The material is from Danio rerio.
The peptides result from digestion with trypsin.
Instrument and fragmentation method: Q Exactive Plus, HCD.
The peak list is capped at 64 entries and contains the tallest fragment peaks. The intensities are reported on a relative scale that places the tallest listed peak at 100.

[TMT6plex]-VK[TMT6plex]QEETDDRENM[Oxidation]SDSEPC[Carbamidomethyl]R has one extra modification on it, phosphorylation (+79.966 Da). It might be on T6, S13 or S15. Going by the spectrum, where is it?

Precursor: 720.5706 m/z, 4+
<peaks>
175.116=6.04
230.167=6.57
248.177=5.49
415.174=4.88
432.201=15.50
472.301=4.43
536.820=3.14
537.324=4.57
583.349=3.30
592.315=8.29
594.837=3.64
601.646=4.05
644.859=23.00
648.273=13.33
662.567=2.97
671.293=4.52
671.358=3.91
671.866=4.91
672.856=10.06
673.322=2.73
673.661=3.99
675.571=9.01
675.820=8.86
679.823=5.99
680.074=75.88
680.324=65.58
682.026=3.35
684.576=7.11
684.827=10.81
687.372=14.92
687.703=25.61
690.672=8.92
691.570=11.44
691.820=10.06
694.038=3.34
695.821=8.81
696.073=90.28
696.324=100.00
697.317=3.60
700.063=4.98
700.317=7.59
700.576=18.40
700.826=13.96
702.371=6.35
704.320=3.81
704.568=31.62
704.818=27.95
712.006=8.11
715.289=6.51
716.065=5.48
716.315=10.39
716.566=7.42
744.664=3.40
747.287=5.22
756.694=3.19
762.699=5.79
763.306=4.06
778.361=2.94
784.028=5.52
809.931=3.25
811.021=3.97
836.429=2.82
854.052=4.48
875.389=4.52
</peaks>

S13 is the site: [TMT6plex]-VK[TMT6plex]QEETDDRENM[Oxidation]S[Phospho]DSEPC[Carbamidomethyl]R. y5 at 648.273, b14^3+ at 744.664 and y6 at 763.306 can be matched with the modification on S13, but not with it on S15. Modification at S13 explains b11^3+ at 601.646, b7^2+ at 644.859 and b8^2+ at 702.371; modification at T6 does not.

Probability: 0.99
Assigned peaks:
- 175.116: y1
- 230.167: cleaved tag
- 415.174: y3-NH3
- 432.201: y3
- 472.301: b4^2+
- 536.820: b5^2+
- 601.646: b11^3+
- 644.859: b7^2+
- 648.273: y5
- 696.073: p-H3PO4^4+
- 696.324: p-H3PO4^4+ isotope
- 702.371: b8^2+
- 704.568: p-CH4SO^4+
- 704.818: p-CH4SO^4+ isotope
- 716.065: p-H2O^4+
- 716.315: p-NH3^4+
- 716.566: p-NH3^4+ isotope
- 744.664: b14^3+
- 747.287: y12-H3PO4^2+
- 763.306: y6
- 836.429: b10-NH3^2+